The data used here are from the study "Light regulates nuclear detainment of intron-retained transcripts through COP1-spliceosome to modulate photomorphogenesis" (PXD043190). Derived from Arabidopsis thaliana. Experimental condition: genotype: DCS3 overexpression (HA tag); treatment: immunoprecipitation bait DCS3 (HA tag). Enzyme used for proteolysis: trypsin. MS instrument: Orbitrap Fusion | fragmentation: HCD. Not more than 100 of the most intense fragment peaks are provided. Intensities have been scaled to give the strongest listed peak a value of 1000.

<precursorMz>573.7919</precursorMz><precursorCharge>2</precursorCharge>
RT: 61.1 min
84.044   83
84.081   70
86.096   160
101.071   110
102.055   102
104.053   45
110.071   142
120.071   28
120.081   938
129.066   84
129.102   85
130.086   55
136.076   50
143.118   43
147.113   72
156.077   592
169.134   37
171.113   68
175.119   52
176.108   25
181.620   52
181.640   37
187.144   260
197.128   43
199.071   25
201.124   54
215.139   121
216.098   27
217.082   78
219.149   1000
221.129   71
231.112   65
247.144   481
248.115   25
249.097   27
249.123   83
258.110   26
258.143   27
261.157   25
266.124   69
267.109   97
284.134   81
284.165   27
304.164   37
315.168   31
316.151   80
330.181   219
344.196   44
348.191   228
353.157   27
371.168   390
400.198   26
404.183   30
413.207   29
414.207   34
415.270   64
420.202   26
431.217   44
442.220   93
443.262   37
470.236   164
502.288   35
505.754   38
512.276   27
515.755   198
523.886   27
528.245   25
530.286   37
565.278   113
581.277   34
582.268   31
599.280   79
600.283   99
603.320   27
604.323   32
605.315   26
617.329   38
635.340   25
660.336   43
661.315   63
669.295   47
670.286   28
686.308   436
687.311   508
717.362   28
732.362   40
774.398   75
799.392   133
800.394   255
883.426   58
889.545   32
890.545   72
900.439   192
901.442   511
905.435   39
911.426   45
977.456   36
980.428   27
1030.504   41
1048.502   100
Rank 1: VFTLSEVSQH 0.99
Chemical formula: C51H79N13O17
Explained intensity: 63%
Cleavages seen: 8 of 9
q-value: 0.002
Protein's organism: Arabidopsis thaliana
Precursor neutral mass: 1145.569 Da
Cleavage: one end was not made by the enzyme
Order not fixed by the main ion series: V1-F2
Explained peaks: 84.044 imm E-H2O, 86.096 imm L/I, 101.071 imm Q, 102.055 imm E, 110.071 imm H, 120.081 imm F, 156.077 y1, 187.144 internal TL-CO, 197.128 internal TL-H2O, 199.071 internal SE-H2O, 201.124 internal LS, 215.139 internal TL, 216.098 internal SQ, 217.082 internal SE, 219.149 a2, 221.129 internal FT-CO, 231.112 internal FT-H2O, 247.144 b2, 249.123 internal FT, 266.124 y2-H2O, 267.109 y2-NH3, 284.134 y2, 315.168 internal VSQ, 316.151 internal SEV, 330.181 b3-H2O, 348.191 b3, 353.157 y3-H2O, 371.168 y3, 400.198 y7^2+, 443.262 b4-H2O, 470.236 y4, 565.278 p-NH3^2+, 599.280 y5, 686.308 y6, 799.392 y7, 883.426 y8-NH3, 900.439 y8